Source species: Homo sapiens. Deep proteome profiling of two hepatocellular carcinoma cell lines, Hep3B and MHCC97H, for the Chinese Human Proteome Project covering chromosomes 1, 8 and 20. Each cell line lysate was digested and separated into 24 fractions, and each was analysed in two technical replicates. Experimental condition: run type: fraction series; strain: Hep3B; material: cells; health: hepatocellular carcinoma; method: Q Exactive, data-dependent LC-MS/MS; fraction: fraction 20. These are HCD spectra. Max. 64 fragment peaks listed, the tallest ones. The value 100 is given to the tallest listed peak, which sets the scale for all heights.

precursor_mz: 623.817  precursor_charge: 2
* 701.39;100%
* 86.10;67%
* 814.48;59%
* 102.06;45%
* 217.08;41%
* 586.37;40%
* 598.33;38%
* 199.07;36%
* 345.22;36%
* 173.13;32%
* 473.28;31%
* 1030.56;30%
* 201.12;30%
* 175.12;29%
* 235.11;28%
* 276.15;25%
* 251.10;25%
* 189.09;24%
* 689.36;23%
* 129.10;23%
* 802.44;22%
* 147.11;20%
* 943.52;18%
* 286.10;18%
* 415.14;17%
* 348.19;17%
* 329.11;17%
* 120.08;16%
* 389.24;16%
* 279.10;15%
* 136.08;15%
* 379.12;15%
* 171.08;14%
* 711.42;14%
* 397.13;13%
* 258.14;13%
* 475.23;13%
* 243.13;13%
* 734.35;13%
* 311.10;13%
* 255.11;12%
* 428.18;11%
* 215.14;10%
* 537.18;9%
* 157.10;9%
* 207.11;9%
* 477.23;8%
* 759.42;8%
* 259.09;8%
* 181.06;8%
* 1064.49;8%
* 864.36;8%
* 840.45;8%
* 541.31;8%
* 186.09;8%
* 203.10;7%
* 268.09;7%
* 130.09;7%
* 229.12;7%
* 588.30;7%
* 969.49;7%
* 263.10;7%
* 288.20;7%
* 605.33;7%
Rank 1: ESSELDLQGIR
Estimated confidence: 99%
Chemical formula: C51H87N15O21
Calculated mass: 1245.6201 Da
Matched intensity: 52%
Bond coverage: 9 of 10
Taxon: Homo sapiens
Labelled peaks: 175.12 y1, 288.20 y2, 345.22 y3, 473.28 y4, 586.37 y5, 701.39 y6, 814.48 y7, 943.52 y8, 1030.56 y9, 217.08 b2, 199.07 b2-H2O, 286.10 b3-H2O, 415.14 b4-H2O, 102.06 a1, 189.09 a2, 186.09 QG internal, 201.12 LD-CO internal, 215.14 EL-CO internal, 229.12 LD internal, 243.13 EL internal, 86.10 imm(L/I)